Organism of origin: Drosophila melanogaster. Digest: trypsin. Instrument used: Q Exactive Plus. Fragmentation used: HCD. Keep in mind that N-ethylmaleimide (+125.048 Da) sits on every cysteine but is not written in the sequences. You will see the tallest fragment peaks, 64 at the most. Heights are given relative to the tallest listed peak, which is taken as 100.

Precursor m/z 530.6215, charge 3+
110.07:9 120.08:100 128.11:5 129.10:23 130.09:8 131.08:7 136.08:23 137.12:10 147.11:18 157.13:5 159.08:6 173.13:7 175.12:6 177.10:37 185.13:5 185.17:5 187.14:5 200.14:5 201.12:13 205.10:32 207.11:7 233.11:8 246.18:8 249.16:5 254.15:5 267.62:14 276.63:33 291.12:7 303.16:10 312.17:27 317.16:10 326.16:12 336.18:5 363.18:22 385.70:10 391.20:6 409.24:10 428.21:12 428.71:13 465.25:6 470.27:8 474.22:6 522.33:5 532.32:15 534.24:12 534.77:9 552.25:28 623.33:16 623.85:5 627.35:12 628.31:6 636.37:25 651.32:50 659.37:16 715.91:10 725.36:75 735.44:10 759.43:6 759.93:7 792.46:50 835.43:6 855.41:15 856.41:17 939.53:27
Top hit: (+42.01)-RHESVFGVNLYVK
Confidence: 0.85
PTMs: acetylation on the N-terminus
Elemental formula: C73H112N20O20
Mass error: +4.1 ppm
Intensity explained: 64%
Organism: Drosophila melanogaster
Observed mass: 1588.843 Da
Residues whose order the peaks leave open: R1-H2
Fragment annotation: 110.07: imm. H, 120.08: imm. F, 129.10: y1-H2O, 130.09: y1-NH3, 136.08: imm. Y, 147.11: y1, 177.10: internal FG-CO, 205.10: internal FG, 233.11: b3++, 246.18: y2, 267.62: b4-H2O++, 276.63: b4++, 317.16: b5-H2O++, 326.16: b5++, 336.18: b2, 391.20: internal NLY, 409.24: y3, 428.21: b7++, 428.71: b7++ isotope, 470.27: y8++, 522.33: y4, 534.24: b4-H2O, 534.77: b9++, 552.25: b4, 623.33: a5, 636.37: y5, 651.32: b5, 735.44: y6, 792.46: y7, 855.41: b7, 939.53: y8